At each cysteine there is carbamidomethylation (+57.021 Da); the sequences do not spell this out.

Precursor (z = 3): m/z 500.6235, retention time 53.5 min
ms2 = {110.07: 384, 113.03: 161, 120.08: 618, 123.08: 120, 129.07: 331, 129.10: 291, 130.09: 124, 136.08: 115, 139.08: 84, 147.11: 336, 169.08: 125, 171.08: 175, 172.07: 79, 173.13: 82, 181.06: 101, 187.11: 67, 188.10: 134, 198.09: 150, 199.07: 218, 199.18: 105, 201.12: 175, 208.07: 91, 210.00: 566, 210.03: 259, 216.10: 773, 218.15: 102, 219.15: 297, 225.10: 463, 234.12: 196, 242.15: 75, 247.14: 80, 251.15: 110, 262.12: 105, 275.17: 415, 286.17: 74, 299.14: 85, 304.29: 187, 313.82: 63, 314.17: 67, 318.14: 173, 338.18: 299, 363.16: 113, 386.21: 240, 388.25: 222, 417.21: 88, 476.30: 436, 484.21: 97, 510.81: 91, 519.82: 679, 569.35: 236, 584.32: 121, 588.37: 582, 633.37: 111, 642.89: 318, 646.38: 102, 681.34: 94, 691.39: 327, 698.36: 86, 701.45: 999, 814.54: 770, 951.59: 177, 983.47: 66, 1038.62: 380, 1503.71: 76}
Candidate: TNFVSHLLSLLGAK
Certainty: 99%
PTMs: none
Calculated mass: 1498.8508 Da
Matched intensity: 74%
Bonds covered: 11 of 13
Observed mass: 1498.849 Da
Assigned peaks: 147.11 (y1 +K); 218.15 (y2 +A); 275.17 (y3 +G); 388.25 (y4 +L); 588.37 (y6 +SL); 701.45 (y7 +L); 814.54 (y8 +L); 951.59 (y9 +H); 476.30 (y9^2+); 1038.62 (y10 +S); 519.82 (y10^2+); 569.35 (y11^2+ +V); 642.89 (y12^2+ +F); 216.10 (b2 +TN); 363.16 (b3 +F); 129.10 (y1-H2O); 130.09 (y1-NH3); 201.12 (y2-NH3); 286.17 (y6-NH3^2+); 510.81 (y10-H2O^2+); 691.39 (y13-NH3^2+); 198.09 (b2-H2O); 199.07 (b2-NH3); 188.10 (a2); 129.07 (int. GA); 187.11 (int. VS); 219.15 (int. FV-CO); 225.10 (int. SH); 234.12 (int. NF-CO); 247.14 (int. FV); 251.15 (int. HL); 262.12 (int. NF); 338.18 (int. SHL); 110.07 (imm H); 120.08 (imm F)

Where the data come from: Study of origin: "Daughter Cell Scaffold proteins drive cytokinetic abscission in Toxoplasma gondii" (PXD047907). Source species: Toxoplasma gondii GT1. Experimental condition: material: tachyzoites. Enzyme used for proteolysis: trypsin. What were the spectra measured on? Q Exactive.